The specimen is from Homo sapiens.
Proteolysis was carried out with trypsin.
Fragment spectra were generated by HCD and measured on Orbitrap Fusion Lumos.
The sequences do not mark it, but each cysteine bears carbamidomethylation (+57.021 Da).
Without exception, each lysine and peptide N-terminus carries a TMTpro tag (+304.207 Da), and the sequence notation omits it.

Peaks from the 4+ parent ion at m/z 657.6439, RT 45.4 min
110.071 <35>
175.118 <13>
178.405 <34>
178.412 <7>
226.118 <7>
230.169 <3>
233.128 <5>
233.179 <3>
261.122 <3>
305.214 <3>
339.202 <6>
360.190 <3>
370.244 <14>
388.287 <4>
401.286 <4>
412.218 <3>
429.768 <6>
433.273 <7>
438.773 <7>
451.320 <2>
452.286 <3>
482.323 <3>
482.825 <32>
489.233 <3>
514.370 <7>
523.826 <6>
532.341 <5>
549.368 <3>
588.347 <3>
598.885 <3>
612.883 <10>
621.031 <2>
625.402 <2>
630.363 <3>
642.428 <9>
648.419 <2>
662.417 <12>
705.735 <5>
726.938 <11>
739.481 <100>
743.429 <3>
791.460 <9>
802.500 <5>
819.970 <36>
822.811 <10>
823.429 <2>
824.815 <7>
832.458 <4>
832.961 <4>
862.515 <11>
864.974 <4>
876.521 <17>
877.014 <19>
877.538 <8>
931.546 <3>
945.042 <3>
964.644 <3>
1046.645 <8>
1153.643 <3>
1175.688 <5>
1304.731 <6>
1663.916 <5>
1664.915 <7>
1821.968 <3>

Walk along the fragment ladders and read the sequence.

Neutral mass 2626.546 Da (precursor m/z 657.6439, 4+).

The y-ion series, read from the C-terminus, with a start of 19.018 (water plus a proton):
y1 175.118: +156.100 = R
y3 401.286: +226.168 = possibly L/I + L/I
y4 514.370: +113.084 = L/I
y5 642.428: +128.058 = Q
y6 739.481: +97.053 = P
y? 1046.645: +307.164 = a gap, left open
y? 1175.688: +129.043 = E
y? 1304.731: +129.043 = E
y? 1663.916: +359.185 = a gap, left open
Difference between MH+ and the last y ion: 963.64 = a gap, left open

Start at 1.007 (a proton) and follow the b series from the N-terminus:
b1 433.273: +432.266 = Q with the terminal +304.21
b2 532.341: +99.068 = V
b3 964.644: +432.303 = K(+304.21)

These singly charged ions give only part of the sequence: QVK[gap 359.185]EE[gap 307.164]PQL[gap 226.168]R. L = Leu or Ile.

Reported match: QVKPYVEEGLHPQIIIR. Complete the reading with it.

PYV weighs 359.185, for the gap of 359.185.
GLH weighs 307.164, for the gap of 307.164.
II weighs 226.168, for the gap of 226.168.
Total: 2626.546 Da calculated, 2626.546 Da from the precursor.

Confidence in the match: almost certain
Peak labels: H immonium = 110.071, y1 = 175.118, internal PQ = 226.118, internal PY-CO = 233.128, internal PY = 261.122, whole tag = 305.214, internal PQI = 339.202, internal PYV = 360.190, y6++ = 370.244, y3 = 401.286, b1 = 433.273, y7++ = 438.773, internal PQII = 452.286, b3++ = 482.825, internal PYVE = 489.233, y4 = 514.370, y9++ = 523.826, b2 = 532.341, y10++ = 588.347, b5++ = 612.883, y5-NH3 = 625.402, b11+++ = 630.363, y5 = 642.428, b6++ = 662.417, b7++ = 726.938, y6 = 739.481, b8++ = 791.460, b9++ = 819.970, y14++ = 832.458, y14++ M+1 = 832.961, parent+++ = 876.521, b11++ = 945.042, b3 = 964.644, y9 = 1046.645, y10 = 1175.688, y11 = 1304.731, y14 = 1663.916, y14 M+1 = 1664.915